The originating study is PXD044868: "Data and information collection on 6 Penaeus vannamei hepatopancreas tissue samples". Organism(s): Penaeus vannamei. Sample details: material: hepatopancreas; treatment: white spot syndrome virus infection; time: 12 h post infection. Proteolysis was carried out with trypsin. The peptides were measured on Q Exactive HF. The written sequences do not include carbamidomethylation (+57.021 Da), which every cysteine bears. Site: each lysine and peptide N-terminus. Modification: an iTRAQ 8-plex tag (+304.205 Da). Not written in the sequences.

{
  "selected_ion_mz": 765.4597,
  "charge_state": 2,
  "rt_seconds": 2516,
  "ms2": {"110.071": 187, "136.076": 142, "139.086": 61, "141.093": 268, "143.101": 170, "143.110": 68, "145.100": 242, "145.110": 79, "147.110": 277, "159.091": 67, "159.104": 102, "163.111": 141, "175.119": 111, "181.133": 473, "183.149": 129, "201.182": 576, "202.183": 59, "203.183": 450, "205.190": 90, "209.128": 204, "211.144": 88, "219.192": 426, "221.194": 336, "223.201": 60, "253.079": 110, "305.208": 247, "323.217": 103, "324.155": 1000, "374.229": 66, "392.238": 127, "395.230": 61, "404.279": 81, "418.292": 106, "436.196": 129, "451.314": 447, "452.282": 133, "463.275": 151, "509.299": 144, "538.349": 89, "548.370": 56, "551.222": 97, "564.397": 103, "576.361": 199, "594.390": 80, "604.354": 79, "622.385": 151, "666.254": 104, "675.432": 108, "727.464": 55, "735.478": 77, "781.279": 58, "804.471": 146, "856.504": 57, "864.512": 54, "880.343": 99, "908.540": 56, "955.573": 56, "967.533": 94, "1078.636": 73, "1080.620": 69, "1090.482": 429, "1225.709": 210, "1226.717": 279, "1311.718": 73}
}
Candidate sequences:
1. FGIIEQSK - high
Modifications: only the fixed ones; Theoretical neutral mass: 1528.9075 Da; Bonds covered: 7 of 7; Source protein: IST1 homolog (C7M84_002100, A0A423TRV9); Location: 83-90; Measured neutral mass: 1528.905 Da; Order taken from the database: none
Peak annotations:
451.314,y1
452.282,b1
509.299,b2
538.349,y2
594.390,a3
622.385,b3
735.478,b4
864.512,b5
908.540,y5
1078.636,y7